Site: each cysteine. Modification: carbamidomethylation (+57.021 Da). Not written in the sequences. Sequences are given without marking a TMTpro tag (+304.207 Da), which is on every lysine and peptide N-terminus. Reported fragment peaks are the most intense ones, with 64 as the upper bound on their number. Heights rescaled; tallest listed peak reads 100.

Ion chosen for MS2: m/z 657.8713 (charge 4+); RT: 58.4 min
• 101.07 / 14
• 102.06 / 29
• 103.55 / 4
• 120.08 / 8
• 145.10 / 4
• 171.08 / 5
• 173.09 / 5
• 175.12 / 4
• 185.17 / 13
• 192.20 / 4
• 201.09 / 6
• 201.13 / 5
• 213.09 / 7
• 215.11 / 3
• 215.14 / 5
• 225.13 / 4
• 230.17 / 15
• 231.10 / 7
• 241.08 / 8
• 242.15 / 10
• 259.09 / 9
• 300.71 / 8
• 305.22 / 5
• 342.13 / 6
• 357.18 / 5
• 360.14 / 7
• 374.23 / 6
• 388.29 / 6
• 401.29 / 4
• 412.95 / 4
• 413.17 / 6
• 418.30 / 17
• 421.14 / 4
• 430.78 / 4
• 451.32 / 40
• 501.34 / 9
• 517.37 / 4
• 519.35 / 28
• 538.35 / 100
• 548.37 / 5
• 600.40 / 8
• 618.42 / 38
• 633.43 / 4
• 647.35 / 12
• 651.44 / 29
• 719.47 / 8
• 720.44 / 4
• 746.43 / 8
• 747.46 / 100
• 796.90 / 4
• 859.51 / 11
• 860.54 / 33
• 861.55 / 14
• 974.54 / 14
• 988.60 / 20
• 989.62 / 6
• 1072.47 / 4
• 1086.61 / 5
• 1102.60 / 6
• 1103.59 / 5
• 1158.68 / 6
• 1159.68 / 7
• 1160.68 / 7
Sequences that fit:
* ITVELQSTEEETAELLSK 99%
Modified residues: only the fixed ones
Molecular formula: C102[13C]14H196N22[15N]4O41
Calculated mass: 2627.4402 Da
Precursor error: +6.0 ppm
From protein: Inositol polyphosphate 1-phosphatase (Inpp1, P49442)
Position in protein: 92-109
Taxon: Mus musculus
Measured neutral mass: 2627.456 Da
Stretches of unproven order: S7-L15
Assignments: 101.07 immonium Q | 102.06 immonium E | 145.10 TA-CO internal | 173.09 TA internal | 201.09 AE internal | 201.13 TV internal | 213.09 TE-H2O internal | 231.10 TE internal | 241.08 EE-H2O internal | 242.15 LQ internal | 259.09 EE internal | 305.22 tag ion | 342.13 TEE-H2O internal | 360.14 TEE internal | 418.30 b1 | 451.32 y1 | 501.34 b2-H2O | 519.35 b2 | 538.35 y2 | 600.40 b3-H2O | 618.42 b3 | 633.43 y3-H2O | 651.44 y3 | 719.47 a4 | 747.46 b4 | 860.54 b5 | 988.60 b6 | 1158.68 b8-H2O | 1159.68 b8-H2O isotope | 1160.68 b8-H2O 2nd isotope

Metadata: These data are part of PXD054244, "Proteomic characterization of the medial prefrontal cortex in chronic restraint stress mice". Species of origin: Mus musculus. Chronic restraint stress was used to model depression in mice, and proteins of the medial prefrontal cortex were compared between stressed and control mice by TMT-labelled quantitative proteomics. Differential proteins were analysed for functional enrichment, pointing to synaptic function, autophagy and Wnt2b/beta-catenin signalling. Conditions of this sample: material: medial prefrontal cortex. Protease: trypsin. Acquired on Orbitrap Fusion Lumos.